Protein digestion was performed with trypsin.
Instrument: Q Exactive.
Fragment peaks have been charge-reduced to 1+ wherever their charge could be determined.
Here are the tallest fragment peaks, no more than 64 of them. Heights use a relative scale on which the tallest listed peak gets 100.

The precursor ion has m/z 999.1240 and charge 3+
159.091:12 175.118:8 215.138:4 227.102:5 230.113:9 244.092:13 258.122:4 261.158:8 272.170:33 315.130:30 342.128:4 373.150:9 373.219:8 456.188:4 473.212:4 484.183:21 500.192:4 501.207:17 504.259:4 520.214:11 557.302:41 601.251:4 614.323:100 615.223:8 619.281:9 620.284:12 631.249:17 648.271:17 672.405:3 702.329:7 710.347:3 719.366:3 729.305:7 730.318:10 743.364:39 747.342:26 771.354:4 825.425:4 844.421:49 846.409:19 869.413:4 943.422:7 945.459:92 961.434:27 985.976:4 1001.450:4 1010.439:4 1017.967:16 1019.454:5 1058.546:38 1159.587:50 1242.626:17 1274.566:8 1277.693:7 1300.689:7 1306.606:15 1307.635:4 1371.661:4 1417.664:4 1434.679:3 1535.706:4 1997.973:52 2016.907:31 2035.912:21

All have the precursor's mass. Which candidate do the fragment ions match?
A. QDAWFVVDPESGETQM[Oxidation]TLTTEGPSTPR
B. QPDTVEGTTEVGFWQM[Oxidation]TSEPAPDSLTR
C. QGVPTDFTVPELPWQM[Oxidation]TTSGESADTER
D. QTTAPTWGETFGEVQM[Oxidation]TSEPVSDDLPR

A
The b and y ions that match come to 21 for A, 1 for B, 3 for C and 4 for D.

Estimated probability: 99%
Annotated peaks:
- W immonium, 159.091
- y1, 175.118
- internal TL, 215.138
- internal PE, 227.102
- internal TQ, 230.113
- b2, 244.092
- internal AW, 258.122
- y2, 272.170
- b3, 315.130
- internal DPE, 342.128
- internal DAW, 373.150
- y3, 373.219
- a4, 473.212
- b4-NH3, 484.183
- internal PESGE, 500.192
- b4, 501.207
- internal AWFV, 504.259
- internal DAWF, 520.214
- y5, 557.302
- y6, 614.323
- a5, 620.284
- b5-NH3, 631.249
- b5, 648.271
- b6-NH3, 730.318
- y7, 743.364
- b6, 747.342
- y8, 844.421
- b7, 846.409
- b8-H2O, 943.422
- y9, 945.459
- b8, 961.434
- y19(2+), 1017.967
- y10, 1058.546
- y11, 1159.587
- y12-CH4SO, 1242.626
- b11, 1274.566
- y12, 1306.606
- y13-NH3, 1417.664
- y13, 1434.679
- y19-H2O, 2016.907